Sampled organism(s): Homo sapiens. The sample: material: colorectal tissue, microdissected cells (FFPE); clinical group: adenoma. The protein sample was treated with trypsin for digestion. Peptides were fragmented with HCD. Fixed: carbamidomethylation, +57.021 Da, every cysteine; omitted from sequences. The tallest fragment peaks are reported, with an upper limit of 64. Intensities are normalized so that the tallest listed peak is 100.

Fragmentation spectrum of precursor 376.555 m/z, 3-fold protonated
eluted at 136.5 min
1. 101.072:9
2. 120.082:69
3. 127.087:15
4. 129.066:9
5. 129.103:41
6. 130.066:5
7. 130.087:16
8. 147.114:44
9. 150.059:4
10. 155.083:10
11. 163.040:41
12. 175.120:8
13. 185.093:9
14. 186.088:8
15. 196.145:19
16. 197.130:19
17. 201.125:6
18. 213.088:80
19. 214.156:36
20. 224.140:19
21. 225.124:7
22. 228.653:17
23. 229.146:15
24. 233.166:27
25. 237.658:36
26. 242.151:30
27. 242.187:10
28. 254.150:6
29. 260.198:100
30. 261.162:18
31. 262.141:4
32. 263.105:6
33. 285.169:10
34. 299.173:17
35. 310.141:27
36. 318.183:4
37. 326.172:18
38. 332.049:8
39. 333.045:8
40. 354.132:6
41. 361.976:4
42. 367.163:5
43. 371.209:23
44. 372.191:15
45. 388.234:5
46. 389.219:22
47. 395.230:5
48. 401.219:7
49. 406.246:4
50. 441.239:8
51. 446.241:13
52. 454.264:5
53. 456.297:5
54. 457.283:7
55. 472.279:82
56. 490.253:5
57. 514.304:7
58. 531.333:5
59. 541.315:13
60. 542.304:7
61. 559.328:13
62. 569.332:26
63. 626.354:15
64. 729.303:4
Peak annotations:
147.114	y(1)+
260.198	y(2)+
472.279	y(4)+
569.332	y(5)+
285.169	y(5)++
626.354	y(6)+
242.151	b(2)+
389.219	b(3)+
559.328	b(5)+
129.103	y(1)-H2O+
130.087	y(1)-NH3+
242.187	y(2)-H2O+
454.264	y(4)-H2O+
224.140	b(2)-H2O+
225.124	b(2)-NH3+
371.209	b(3)-H2O+
372.191	b(3)-NH3+
541.315	b(5)-H2O+
542.304	b(5)-NH3+
101.072	a(1)+
214.156	a(2)+
531.333	a(5)+
127.087	internal GP-CO
155.083	internal GP
185.093	internal PD-CO
213.088	internal PD
233.166	internal IF-CO
261.162	internal IF
310.141	internal PPD
318.183	internal FIG
326.172	internal PDI
367.163	internal GPPD
120.082	imm(F)
Interpretation: QIFIGPPDIK
Confidence: 0.99
Modifications: none | Formula: C54H86N12O14 | Calculated monoisotopic mass: 1126.6386 Da | Cleavages seen: 7 of 9 | Source protein: Mitochondrial inner membrane m-AAA protease component AFG3L2 (AFG3L2, Q9Y4W6) | Residues: 472-481 | Organism: Homo sapiens | Observed mass: 1126.643 Da | Residues whose order the peaks leave open: Q1-I2, P7-D8